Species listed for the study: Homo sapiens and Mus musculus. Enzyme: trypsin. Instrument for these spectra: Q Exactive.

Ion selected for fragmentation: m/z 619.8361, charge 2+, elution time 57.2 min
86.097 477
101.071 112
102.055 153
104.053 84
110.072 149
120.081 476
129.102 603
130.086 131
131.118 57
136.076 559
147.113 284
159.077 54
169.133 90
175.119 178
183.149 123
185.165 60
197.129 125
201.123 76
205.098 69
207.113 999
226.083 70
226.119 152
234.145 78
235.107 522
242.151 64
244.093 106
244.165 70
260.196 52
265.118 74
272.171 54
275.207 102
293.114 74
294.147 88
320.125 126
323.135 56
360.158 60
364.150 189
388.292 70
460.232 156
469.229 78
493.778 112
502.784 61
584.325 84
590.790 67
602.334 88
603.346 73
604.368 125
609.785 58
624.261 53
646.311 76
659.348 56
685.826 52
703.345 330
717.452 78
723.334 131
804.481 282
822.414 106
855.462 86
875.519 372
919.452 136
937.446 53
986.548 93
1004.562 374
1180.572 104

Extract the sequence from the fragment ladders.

A neutral mass of 1237.658 Da follows from the precursor at m/z 619.8361 with charge 2+.

With water plus a proton (19.018) as the starting point, the y ladder from the C-terminus reads:
y1 147.113: +128.095 = K
y2 275.207: +128.094 = K
y3 388.292: +113.085 = L/I
y5 604.368: +216.076 = tentatively C + L/I, or D + T, or E + S, order unknown
y6 717.452: +113.084 = L/I
y7 804.481: +87.029 = S
y8 875.519: +71.038 = A
y9 1004.562: +129.043 = E
MH+ exceeds the last y ion by 234.10, corresponding to tentatively A + Y, or F + S, or H + P, order unknown

Reading from the N-terminal end, the b series starts at a proton (1.007):
b2 235.107: +234.100 = tentatively A + Y, or F + S, or H + P, order unknown
b3 364.150: +129.043 = E

From these steps alone: [234.100 Da]EASL[216.076 Da]LKK. Each L may be isoleucine.

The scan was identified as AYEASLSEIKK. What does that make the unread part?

234.100: AY, 234.100 by calculation
216.076: SE, 216.075 by calculation
Whole peptide: calculated 1237.655 Da, measured 1237.658.

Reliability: 99%
Peak labels: 86.097 imm L/I, 102.055 imm E, 129.102 y1-H2O, 130.086 y1-NH3, 136.076 imm Y, 147.113 y1, 159.077 int. AS, 201.123 int. SL, 207.113 a2, 235.107 b2, 265.118 int. YE-CO, 275.207 y2, 293.114 int. YE, 364.150 b3, 388.292 y3, 493.778 y9-H2O++, 502.784 y9++, 604.368 y5, 717.452 y6, 804.481 y7, 875.519 y8, 986.548 y9-H2O, 1004.562 y9